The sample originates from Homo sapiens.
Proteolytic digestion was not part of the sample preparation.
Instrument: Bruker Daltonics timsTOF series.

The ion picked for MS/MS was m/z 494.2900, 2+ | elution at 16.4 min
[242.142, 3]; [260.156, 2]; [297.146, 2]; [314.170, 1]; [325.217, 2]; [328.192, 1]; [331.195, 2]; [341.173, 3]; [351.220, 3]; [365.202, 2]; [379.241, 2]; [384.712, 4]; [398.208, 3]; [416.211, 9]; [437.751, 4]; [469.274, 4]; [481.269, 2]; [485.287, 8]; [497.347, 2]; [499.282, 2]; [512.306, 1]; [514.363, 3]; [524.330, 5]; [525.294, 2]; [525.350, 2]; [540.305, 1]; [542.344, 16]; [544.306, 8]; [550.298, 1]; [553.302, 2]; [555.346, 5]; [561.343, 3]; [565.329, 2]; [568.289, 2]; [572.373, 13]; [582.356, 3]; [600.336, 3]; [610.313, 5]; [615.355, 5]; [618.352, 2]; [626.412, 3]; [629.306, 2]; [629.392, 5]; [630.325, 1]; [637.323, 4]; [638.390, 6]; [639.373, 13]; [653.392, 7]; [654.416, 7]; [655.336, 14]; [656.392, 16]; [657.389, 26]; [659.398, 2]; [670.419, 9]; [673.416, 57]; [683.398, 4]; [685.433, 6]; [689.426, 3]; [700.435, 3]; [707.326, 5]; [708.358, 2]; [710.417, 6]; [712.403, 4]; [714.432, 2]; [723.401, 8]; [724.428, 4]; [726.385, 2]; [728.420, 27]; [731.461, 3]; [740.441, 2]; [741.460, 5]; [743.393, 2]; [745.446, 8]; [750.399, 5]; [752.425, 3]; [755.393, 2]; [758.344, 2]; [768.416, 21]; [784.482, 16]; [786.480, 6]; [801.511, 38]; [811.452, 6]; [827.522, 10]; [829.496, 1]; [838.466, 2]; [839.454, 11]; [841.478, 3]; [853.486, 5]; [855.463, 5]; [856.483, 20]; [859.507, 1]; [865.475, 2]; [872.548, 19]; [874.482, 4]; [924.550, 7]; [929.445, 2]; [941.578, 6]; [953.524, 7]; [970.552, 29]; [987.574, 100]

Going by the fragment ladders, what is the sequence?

Given a precursor m/z of 494.2900 and a charge of 2+, the neutral mass equals 986.565 Da.

y ions read from the C-terminal end; the starting point is water plus a proton (19.018):
y2 260.156: +241.138 = possibly L/I + Q (order not shown)
y3 331.195: +71.039 = A
y5 572.373: +241.178 = possibly K + L/I (order not shown)
y6 673.416: +101.043 = T
y7 801.511: +128.095 = K
y8 872.548: +71.037 = A
MH+ minus the last y ion: 115.02 = D

The b ions, taken from the N-terminus, build up from a proton (1.007):
b ion 416.211: +415.204 = a gap that this step does not resolve
b ion 544.306: +128.095 = K
b ion 657.389: +113.083 = L/I
b ion 728.420: +71.031 = A
b ion 856.483: +128.063 = Q
Last b ion to MH+ minus water: 113.08 = L/I

So the match is DAKTKLAQL, and its mass works out to 986.576 Da. These steps cannot tell L from I.

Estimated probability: 99%
Fragment assignments:
- 260.156: y_2
- 331.195: y_3
- 572.373: y_5
- 673.416: y_6
- 801.511: y_7
- 872.548: y_8
- 416.211: b_4
- 544.306: b_5
- 657.389: b_6
- 728.420: b_7
- 856.483: b_8
- 314.170: y_3-NH3
- 555.346: y_5-NH3
- 656.392: y_6-NH3
- 784.482: y_7-NH3
- 639.373: b_6-H2O
- 710.417: b_7-H2O
- 838.466: b_8-H2O
- 839.454: b_8-NH3
- 629.392: a_6
- 700.435: a_7
- 485.287: parent-H2O²⁺
- 987.574: parent